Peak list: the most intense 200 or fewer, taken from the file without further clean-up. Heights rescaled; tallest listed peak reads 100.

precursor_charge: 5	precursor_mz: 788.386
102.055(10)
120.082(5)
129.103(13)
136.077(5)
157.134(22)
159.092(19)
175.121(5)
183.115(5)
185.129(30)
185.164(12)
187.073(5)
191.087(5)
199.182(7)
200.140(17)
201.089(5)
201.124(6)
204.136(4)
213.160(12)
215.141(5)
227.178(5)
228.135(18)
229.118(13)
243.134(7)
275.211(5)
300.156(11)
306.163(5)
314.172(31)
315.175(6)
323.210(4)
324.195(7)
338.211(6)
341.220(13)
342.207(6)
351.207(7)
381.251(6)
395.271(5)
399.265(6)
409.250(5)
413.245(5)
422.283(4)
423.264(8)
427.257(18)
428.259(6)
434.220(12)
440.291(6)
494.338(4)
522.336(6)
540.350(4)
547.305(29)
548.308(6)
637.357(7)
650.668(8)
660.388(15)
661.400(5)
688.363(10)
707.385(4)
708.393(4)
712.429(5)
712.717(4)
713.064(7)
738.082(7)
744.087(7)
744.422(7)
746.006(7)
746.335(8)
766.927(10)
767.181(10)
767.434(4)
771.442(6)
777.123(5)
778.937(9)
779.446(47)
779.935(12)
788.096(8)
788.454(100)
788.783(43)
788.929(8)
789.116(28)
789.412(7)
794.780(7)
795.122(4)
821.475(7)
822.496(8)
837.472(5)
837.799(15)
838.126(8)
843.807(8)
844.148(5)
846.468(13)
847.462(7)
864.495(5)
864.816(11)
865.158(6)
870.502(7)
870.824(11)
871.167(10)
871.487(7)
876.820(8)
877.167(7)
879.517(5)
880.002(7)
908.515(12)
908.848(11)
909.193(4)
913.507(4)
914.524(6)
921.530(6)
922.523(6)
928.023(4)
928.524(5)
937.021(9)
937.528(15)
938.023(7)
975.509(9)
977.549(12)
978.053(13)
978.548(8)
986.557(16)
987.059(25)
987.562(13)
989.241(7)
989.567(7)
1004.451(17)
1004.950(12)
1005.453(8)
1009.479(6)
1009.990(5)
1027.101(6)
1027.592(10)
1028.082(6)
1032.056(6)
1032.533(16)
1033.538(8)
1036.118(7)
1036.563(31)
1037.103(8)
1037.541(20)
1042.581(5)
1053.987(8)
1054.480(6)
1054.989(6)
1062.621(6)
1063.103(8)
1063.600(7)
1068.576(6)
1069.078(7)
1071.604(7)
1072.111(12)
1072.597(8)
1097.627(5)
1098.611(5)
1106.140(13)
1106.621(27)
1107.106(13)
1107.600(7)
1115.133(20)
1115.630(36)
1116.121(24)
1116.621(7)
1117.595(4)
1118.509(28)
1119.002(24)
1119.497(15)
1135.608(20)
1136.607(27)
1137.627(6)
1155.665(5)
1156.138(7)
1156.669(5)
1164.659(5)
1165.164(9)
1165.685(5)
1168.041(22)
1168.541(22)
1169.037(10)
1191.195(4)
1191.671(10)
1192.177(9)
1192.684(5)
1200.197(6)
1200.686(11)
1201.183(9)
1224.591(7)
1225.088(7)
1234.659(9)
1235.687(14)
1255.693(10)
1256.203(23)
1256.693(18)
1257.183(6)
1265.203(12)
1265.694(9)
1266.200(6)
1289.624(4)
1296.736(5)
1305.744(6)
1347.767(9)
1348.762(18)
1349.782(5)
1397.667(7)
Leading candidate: SMTAEETHLNHRLEEDNVEVIETDLGEWIIQMR [0.90]
Modified residues: none | Intensity explained: 17% | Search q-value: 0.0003 | Source protein: Iron-sulfur cluster-binding protein (DVU_3033, Q726S3) | Position in protein: 113-145 | Neutral mass: 3936.894 Da
Fragment assignments:
- imm(E), 102.055
- imm(W), 159.092
- y1, 175.121
- a2, 191.087
- y2, 306.163
- y3, 434.220
- y4, 547.305
- y4 iso1, 548.308
- y5, 660.388
- b19 3+, 746.006
- b19 3+ iso1, 746.335
- y6, 846.468
- y7, 975.509
- b17 2+, 1004.451
- b17 2+ iso1, 1004.950
- b17 2+ iso2, 1005.453
- y8, 1032.533
- y8 iso1, 1033.538
- b18 2+, 1053.987
- b18 2+ iso1, 1054.480
- b18 2+ iso2, 1054.989
- b19 2+, 1118.509
- b19 2+ iso1, 1119.002
- b19 2+ iso2, 1119.497
- b20 2+, 1168.041
- b20 2+ iso1, 1168.541
- b20 2+ iso2, 1169.037
- b21 2+, 1224.591
- b21 2+ iso1, 1225.088

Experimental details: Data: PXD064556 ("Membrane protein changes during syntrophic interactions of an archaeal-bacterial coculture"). The study covers Nitratidesulfovibrio vulgaris str. Hildenborough and Methanococcus maripaludis S2. Conditions of this sample: material: whole cells; medium: CCMA medium, anaerobic, 37 °C; time: stationary phase. Protease for the digest: trypsin. Fragment spectra were generated by HCD and measured on Orbitrap Exploris 480.